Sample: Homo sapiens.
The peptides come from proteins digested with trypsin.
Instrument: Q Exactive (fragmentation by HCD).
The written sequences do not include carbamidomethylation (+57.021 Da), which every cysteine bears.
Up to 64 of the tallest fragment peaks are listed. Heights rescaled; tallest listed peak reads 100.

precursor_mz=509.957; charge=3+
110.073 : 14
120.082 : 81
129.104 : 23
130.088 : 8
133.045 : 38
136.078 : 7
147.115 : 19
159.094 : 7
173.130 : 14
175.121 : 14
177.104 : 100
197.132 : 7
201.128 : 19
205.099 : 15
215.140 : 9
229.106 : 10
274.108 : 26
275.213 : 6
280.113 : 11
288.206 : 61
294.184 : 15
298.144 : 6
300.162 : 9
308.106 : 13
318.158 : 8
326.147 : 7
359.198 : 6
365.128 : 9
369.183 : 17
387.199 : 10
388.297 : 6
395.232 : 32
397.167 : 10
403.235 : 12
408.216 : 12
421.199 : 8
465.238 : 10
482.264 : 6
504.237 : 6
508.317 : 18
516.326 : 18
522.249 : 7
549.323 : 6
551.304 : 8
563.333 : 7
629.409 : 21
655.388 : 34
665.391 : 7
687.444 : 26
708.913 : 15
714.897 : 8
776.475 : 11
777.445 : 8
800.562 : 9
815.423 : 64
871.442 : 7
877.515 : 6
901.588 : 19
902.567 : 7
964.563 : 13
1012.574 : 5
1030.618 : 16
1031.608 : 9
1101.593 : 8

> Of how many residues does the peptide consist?
Length: 13 residues.

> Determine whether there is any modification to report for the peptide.
No, nothing to report.

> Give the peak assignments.
y1 +R 175.12, y2 +L 288.21, y3 +D 403.24, y4 +I 516.33, y5 +L 629.41, y6 +F 776.48, y7 +T 877.52, y8 +S 964.56, y9 +H 1101.59, y9++ 551.30, y12++ +PMV 714.90, b2 +VP 197.13, int. HST 326.15, H immonium 110.07, F immonium 120.08

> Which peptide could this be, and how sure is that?
VPMVHSTFLIDLR (prob. 99%)

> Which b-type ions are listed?
b2.

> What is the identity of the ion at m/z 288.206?
The peak at m/z 288.206 is the ion y2, which here means the last 2 residues (LR), charge 1+.

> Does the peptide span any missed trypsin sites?
Zero missed sites.